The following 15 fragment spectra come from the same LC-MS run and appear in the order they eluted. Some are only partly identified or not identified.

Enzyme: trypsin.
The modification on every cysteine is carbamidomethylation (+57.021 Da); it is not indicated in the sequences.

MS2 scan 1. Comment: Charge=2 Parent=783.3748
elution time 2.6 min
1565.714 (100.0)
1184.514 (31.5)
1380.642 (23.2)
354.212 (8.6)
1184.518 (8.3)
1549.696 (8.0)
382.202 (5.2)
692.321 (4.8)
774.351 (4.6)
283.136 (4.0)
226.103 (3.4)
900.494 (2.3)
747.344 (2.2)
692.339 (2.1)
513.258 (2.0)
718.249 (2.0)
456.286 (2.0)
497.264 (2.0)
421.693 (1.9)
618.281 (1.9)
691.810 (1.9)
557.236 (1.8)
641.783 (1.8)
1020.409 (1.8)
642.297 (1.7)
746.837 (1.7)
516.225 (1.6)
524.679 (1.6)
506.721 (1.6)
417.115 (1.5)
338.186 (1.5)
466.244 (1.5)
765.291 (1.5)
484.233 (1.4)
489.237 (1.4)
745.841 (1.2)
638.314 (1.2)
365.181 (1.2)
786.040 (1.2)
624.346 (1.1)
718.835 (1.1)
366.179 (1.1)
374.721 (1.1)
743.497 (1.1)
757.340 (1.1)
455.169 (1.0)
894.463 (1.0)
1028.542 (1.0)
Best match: GQPVPGTEKDCYSK - 90%
PTMs: only the fixed ones; Share of listed intensity explained: 63%; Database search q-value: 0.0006
Assigned peaks:
mz,ion
283.136,b3
354.212,a4
365.181,b4-NH3
382.202,b4
506.721,y8-H2O++
557.236,y4
642.297,y11++
745.841,y13-H2O++
774.351,prec-H2O++
894.463,b9
1184.518,y10
1380.642,y12
1565.714,prec

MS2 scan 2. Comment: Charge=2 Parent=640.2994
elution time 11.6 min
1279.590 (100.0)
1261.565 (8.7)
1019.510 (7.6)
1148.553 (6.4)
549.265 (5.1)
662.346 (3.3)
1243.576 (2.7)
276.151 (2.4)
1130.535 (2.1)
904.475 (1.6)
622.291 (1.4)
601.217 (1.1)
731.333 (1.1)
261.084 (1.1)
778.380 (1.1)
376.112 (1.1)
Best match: MEDNKLCLEK - 99%
PTMs: only the fixed ones; Share of listed intensity explained: 91%; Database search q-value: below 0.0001
Assigned peaks:
mz,ion
261.084,b2
276.151,y2
376.112,b3
549.265,y4
601.217,b5-NH3
662.346,y5
731.333,b6
904.475,y7
1019.510,y8
1130.535,y9-H2O
1148.553,y9
1279.590,prec

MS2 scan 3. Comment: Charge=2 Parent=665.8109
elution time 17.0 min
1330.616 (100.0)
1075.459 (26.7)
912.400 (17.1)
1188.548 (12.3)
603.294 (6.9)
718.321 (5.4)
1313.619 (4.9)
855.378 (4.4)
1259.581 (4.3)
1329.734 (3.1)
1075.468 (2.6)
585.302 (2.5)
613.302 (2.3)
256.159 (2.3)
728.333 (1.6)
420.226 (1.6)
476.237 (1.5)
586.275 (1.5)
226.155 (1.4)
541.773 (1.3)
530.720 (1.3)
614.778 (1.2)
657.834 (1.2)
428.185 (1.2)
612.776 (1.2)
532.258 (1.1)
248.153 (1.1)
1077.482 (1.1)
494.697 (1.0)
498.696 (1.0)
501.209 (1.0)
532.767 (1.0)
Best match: AAIYGHDANWGR - 99%
PTMs: none; Share of listed intensity explained: 73%; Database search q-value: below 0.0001
Assigned peaks:
mz,ion
532.258,y4
603.294,y5
613.302,b6
718.321,y6
728.333,b7
855.378,y7
912.400,y8
1075.468,y9
1188.548,y10
1259.581,y11
1330.616,prec

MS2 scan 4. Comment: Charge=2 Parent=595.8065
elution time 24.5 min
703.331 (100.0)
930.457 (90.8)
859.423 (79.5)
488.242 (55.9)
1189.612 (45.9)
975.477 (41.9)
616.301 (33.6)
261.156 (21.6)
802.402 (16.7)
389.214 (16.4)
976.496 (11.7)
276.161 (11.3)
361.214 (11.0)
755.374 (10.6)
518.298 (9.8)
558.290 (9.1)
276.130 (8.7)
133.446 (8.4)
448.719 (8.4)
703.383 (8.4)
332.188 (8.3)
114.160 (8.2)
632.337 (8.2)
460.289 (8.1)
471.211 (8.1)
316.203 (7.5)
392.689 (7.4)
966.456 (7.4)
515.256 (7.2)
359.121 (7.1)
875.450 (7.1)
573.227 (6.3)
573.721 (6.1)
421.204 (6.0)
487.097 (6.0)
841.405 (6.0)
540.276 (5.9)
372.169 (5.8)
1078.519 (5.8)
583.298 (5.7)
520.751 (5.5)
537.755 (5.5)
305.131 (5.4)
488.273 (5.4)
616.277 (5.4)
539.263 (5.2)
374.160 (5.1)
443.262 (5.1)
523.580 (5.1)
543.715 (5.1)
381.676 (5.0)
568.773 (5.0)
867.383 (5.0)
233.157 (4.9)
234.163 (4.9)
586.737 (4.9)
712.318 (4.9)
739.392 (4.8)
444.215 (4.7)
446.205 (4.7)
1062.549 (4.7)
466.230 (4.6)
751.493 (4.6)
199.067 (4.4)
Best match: LFAGVSQPDTR - 99%
PTMs: none; Share of listed intensity explained: 58%; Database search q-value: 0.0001
Assigned peaks:
mz,ion
261.156,b2
276.130,int. FAG
276.161,y2
332.188,b3
374.160,y3-NH3
389.214,b4
421.204,y8-H2O++
460.289,a5
471.211,y4-NH3
488.242,y4
488.273,b5
539.263,y10++
616.301,y5
703.331,y6
703.383,b7
802.402,y7
841.405,y8-H2O
859.423,y8
930.457,y9

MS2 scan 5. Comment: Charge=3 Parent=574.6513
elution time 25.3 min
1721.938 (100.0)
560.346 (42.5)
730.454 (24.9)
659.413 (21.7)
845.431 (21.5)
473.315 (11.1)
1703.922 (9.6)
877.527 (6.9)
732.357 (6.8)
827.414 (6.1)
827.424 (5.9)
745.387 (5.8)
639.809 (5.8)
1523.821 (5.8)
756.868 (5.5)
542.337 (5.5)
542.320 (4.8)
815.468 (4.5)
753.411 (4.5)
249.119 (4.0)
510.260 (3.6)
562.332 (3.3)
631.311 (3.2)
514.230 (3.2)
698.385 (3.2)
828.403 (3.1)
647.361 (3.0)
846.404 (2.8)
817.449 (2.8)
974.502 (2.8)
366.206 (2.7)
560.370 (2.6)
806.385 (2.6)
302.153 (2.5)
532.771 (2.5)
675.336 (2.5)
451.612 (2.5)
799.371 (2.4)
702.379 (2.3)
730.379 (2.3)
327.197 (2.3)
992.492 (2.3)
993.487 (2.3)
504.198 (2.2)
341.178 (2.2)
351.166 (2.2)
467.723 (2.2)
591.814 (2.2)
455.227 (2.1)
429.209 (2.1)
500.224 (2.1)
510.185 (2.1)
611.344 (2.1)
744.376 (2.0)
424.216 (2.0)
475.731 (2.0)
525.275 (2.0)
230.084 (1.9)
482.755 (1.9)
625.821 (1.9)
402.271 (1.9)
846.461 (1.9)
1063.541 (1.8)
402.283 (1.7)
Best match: KAQTLSDTFAVSAVKR - 99%
PTMs: none; Share of listed intensity explained: 65%; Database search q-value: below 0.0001
Assigned peaks:
mz,ion
402.283,y3
473.315,y4
542.337,b5
560.346,y5
611.344,b6-H2O
647.361,y12++
659.413,y6
730.454,y7
744.376,b7
753.411,y14-NH3++
827.424,b8-H2O
828.403,b8-NH3
845.431,b8
877.527,y8
974.502,b9-H2O
992.492,b9
993.487,b9 isotope
1063.541,b10
1721.938,prec

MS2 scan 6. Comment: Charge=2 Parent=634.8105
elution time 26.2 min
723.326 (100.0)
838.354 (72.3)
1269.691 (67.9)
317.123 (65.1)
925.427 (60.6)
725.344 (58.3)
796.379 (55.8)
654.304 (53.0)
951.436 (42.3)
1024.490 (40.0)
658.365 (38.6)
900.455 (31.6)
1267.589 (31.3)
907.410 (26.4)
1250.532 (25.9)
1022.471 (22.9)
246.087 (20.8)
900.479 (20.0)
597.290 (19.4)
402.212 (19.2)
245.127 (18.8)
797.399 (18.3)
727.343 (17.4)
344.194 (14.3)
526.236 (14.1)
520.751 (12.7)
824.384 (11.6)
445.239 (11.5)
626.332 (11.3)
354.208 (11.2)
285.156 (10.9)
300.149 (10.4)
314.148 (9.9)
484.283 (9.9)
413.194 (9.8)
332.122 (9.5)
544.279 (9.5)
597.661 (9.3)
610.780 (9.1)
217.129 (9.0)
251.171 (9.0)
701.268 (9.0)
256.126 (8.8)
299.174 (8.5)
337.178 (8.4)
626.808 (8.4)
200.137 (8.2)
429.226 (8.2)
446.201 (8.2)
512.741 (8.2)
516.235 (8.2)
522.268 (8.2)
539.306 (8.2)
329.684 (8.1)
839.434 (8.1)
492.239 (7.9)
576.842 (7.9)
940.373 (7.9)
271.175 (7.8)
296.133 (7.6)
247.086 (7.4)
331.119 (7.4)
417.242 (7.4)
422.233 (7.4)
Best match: MLVEAAGADTYK - 99%
PTMs: none; Share of listed intensity explained: 27%; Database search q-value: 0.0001
Assigned peaks:
mz,ion
245.127,b2
344.194,b3
544.279,b5
597.290,y5
654.304,y6
725.344,y7
796.379,y8
907.410,y9-H2O
925.427,y9
1024.490,y10

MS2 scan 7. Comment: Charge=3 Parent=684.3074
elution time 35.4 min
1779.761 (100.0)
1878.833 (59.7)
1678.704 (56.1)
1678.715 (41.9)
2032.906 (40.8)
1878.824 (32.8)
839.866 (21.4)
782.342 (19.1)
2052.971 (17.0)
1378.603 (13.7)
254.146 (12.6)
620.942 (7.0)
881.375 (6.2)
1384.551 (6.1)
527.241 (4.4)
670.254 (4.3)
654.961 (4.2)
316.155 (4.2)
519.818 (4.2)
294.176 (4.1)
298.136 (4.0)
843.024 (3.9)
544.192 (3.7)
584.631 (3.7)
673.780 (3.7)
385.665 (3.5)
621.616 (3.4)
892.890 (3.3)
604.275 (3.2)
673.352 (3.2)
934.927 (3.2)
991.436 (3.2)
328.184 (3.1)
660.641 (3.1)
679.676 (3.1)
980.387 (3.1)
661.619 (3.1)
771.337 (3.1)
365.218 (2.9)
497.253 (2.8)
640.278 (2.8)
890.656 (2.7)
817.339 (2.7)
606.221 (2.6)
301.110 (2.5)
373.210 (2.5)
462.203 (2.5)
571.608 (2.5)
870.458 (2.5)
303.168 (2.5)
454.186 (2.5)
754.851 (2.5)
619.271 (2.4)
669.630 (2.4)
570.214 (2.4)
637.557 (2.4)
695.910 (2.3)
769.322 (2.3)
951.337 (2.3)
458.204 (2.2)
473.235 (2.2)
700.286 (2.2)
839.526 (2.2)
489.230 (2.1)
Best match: ATVTDGQMHPVDSSEMAFK - 90%
PTMs: none; Share of listed intensity explained: 51%; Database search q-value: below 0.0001
Assigned peaks:
mz,ion
254.146,b3-H2O
294.176,y2
365.218,y3
373.210,b4
454.186,int. GQMH
462.203,b9-H2O++
527.241,b6-H2O
769.322,b15-H2O++
782.342,y14++
839.866,y15++
881.375,y16-H2O++
1378.603,y12
1678.715,y15
1779.761,y16
1878.833,y17

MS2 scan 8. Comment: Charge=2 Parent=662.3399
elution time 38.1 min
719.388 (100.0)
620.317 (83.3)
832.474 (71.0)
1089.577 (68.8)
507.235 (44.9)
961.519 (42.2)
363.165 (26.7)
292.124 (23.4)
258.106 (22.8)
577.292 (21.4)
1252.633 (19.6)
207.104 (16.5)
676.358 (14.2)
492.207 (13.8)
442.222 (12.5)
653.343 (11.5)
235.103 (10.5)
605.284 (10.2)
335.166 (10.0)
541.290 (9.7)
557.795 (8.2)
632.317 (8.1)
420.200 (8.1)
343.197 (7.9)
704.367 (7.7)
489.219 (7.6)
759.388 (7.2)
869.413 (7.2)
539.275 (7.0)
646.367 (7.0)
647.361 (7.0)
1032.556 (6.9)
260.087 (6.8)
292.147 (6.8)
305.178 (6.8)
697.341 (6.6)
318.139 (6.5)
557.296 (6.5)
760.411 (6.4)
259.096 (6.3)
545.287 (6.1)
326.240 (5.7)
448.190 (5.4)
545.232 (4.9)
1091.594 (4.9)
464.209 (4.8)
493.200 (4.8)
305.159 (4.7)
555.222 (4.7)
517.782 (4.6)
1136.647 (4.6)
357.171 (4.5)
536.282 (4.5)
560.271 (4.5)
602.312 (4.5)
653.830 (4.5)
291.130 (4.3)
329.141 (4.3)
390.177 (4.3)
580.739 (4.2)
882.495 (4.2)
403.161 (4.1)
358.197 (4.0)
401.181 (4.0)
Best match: AYGAELVLSDGTK - 99%
PTMs: none; Share of listed intensity explained: 75%; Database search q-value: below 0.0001
Assigned peaks:
mz,ion
235.103,b2
258.106,int. GAE
260.087,int. SDG
292.124,b3
305.178,y3
326.240,int. LVL
335.166,a4
363.165,b4
420.200,y4
464.209,a5
489.219,y5-H2O
492.207,b5
507.235,y5
536.282,y11-H2O++
545.287,y11++
577.292,a6
602.312,y6-H2O
605.284,b6
620.317,y6
653.343,prec-H2O++
653.830,prec-NH3++
676.358,a7
704.367,b7
719.388,y7
832.474,y8
961.519,y9
1032.556,y10
1089.577,y11
1252.633,y12

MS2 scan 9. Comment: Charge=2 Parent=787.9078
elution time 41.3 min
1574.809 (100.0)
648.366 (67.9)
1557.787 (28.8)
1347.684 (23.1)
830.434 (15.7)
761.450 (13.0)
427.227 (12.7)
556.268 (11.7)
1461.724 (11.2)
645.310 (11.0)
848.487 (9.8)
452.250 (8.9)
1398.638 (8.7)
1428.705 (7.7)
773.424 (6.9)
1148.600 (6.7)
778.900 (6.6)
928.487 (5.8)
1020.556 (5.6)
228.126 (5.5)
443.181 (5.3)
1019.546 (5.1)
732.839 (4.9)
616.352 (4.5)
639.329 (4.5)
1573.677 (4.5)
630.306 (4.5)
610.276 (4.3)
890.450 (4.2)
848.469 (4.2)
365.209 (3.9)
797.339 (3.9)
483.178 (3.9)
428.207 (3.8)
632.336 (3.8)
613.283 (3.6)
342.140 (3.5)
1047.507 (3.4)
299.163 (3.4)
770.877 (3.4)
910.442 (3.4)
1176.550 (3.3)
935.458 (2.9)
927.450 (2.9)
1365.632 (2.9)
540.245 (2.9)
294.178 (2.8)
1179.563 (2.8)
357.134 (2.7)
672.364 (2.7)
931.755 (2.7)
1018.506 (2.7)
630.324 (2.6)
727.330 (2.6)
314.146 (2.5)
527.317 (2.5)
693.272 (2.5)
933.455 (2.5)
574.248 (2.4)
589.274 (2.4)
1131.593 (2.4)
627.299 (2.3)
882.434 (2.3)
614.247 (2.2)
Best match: INAQEGNSLPVSAFK - 99%
PTMs: none; Share of listed intensity explained: 61%; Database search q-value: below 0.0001
Assigned peaks:
mz,ion
294.178,y2
314.146,int. NAQ
427.227,b4
452.250,y4
556.268,b5
613.283,b6
630.324,y12-NH3++
648.366,y6
727.330,b7
761.450,y7
778.900,prec-H2O++
797.339,b8-NH3
848.487,y8
927.450,b9
1019.546,y10
1020.556,y10 isotope
1148.600,y11
1347.684,y13
1428.705,b14
1461.724,y14
1574.809,prec

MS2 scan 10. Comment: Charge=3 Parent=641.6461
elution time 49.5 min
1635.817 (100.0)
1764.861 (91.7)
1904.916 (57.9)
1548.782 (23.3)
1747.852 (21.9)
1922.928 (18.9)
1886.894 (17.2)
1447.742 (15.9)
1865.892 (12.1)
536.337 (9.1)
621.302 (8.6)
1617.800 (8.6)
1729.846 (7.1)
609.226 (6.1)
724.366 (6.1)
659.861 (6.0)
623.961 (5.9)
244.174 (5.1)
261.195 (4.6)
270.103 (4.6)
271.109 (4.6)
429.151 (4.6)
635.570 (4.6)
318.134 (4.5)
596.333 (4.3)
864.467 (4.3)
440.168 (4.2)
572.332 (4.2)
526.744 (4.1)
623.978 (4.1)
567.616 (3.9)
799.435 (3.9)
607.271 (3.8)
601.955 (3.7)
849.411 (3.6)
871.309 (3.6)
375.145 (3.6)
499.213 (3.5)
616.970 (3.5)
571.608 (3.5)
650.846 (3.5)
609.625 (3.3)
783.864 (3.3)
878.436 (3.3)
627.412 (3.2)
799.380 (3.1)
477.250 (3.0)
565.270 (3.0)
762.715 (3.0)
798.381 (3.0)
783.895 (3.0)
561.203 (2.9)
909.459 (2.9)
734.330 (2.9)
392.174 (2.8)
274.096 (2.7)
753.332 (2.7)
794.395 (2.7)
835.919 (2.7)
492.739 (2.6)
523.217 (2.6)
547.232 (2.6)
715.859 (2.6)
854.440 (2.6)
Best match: GTESTEQYKTFDYLLK - 90%
PTMs: none; Share of listed intensity explained: 56%; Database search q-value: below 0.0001
Assigned peaks:
mz,ion
270.103,b3-H2O
375.145,b4
536.337,y4
650.846,y10-H2O++
659.861,y10++
715.859,y11-NH3++
724.366,y11++
1447.742,y11
1548.782,y12
1617.800,y13-H2O
1635.817,y13
1747.852,y14-NH3
1764.861,y14
1865.892,y15
1922.928,prec

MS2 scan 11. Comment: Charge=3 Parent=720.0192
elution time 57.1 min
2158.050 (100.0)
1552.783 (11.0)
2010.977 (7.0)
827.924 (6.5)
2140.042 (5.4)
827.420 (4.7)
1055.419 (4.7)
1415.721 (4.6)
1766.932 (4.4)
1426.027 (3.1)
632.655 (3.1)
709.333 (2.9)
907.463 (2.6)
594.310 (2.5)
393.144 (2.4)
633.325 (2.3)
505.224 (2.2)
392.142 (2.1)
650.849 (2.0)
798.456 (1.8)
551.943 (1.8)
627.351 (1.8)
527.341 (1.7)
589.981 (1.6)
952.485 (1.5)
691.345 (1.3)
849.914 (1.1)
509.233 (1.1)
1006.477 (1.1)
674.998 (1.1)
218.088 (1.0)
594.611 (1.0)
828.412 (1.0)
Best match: FDELTHDLVEMTAEPVRR - 90%
PTMs: none; Share of listed intensity explained: 79%; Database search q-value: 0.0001
Assigned peaks:
mz,ion
392.142,b3
505.224,b4
527.341,y4
594.310,y10++
632.655,y16+++
650.849,y11++
827.420,y14++
827.924,y14++ isotope
1415.721,y12
1552.783,y13
1766.932,y15
2010.977,y17
2158.050,prec

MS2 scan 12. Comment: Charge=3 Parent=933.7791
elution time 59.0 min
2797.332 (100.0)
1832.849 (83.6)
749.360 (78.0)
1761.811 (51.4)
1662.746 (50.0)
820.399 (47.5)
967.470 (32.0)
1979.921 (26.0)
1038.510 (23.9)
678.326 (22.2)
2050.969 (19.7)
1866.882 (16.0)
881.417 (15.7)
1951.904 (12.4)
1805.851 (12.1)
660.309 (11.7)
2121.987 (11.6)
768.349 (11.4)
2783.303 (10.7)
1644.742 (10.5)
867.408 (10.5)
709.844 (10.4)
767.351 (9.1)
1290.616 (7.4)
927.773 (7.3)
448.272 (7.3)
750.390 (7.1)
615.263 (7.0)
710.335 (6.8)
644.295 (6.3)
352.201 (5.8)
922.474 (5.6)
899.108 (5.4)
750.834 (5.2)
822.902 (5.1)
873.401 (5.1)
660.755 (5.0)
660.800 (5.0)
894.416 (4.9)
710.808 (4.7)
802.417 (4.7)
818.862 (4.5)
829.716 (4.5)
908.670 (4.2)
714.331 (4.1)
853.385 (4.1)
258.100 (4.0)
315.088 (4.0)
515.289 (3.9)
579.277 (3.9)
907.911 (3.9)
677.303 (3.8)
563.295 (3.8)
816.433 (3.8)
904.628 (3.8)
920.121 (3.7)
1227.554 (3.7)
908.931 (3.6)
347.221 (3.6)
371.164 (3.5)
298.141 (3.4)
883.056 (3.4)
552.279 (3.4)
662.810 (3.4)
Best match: LEAGEDVDKQAYVDEVAFAADDTVTK - 99%
PTMs: none; Share of listed intensity explained: 62%; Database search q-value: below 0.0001
Assigned peaks:
mz,ion
448.272,y4
563.295,y5
615.263,b6
660.309,b12++
678.326,y6
709.844,b13++
714.331,b7
749.360,y7
767.351,b14++
820.399,y8
881.417,b16++
907.911,b17-H2O++
927.773,prec-H2O+++
967.470,y9
1038.510,y10
1644.742,b15-H2O
1662.746,b15
1761.811,b16
1832.849,b17
1979.921,b18
2050.969,b19
2121.987,b20

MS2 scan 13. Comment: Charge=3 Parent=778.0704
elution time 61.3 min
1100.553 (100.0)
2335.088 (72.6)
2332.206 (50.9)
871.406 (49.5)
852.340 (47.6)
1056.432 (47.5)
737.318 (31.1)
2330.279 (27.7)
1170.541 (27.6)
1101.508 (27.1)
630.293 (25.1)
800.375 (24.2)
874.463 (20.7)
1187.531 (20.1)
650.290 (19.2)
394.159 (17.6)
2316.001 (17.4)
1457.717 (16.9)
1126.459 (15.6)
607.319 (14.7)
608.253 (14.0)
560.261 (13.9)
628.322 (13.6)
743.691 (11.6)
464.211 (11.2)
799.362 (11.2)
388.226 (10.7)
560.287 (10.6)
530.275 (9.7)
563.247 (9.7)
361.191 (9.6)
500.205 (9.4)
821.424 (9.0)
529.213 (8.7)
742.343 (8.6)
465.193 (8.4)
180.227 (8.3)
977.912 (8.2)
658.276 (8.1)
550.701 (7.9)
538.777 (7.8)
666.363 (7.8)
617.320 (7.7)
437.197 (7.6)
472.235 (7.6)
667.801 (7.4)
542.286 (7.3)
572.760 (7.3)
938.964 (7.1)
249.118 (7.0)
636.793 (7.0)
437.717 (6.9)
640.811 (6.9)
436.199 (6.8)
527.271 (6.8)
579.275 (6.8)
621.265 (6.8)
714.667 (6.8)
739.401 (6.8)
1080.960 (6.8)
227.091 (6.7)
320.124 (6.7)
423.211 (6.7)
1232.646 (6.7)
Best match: TYEAIIKGENIPEPGIPESFK - 90%
PTMs: none; Share of listed intensity explained: 23%; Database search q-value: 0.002
Assigned peaks:
mz,ion
394.159,b3
465.193,b4
560.261,b5-H2O
560.287,b10++
821.424,y15++
874.463,y8
1100.553,y10
1232.646,b11
2332.206,prec
Probably co-isolated: KDDLGVDGAFTSAGFDSSSDWR, 3+, precursor 778.34. Ions: b4 472.235, y5 650.290, y6 737.318, b8 800.375, y7 852.340, b9 871.406, y9 1056.432

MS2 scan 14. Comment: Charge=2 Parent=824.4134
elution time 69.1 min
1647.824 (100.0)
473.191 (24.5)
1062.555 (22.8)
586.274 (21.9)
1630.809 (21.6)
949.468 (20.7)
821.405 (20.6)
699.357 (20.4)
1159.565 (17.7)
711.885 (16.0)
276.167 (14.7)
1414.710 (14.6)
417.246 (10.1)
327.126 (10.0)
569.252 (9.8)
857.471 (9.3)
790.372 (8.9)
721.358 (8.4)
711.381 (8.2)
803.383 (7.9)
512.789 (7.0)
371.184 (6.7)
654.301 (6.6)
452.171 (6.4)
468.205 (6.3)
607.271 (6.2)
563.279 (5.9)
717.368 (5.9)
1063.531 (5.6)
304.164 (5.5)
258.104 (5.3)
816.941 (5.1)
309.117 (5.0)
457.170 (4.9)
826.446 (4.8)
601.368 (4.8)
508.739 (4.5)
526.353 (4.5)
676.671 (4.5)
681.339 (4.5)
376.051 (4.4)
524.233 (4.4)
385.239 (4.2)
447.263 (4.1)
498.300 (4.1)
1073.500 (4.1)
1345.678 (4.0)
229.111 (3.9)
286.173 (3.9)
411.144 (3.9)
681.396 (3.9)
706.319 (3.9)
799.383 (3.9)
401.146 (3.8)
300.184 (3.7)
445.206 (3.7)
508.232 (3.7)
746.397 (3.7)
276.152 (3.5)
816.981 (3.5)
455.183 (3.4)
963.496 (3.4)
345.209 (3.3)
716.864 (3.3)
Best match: TNQELIQTLDDVMK - 90%
PTMs: none; Share of listed intensity explained: 32%; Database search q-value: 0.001
Assigned peaks:
mz,ion
327.126,b3-NH3
455.183,b4-H2O
473.191,b4
569.252,b5-NH3
586.274,b5
607.271,y5
681.339,b6-H2O
699.357,b6
716.864,y12++
803.383,y7-H2O
821.405,y7
949.468,y8
1062.555,y9
1414.710,y12-H2O

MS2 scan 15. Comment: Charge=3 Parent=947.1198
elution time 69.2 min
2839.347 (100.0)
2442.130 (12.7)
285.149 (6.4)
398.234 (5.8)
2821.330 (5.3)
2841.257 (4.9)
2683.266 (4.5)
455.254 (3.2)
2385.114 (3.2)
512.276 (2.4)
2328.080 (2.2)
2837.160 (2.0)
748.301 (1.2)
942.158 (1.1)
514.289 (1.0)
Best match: GVQIGGPSGGCLIDDQIDHPLDFDSVK - 60%
Assigned peaks:
mz,ion
398.234,b4
455.254,b5
512.276,b6
2328.080,y21
2385.114,y22
2442.130,y23
2683.266,y25
2839.347,prec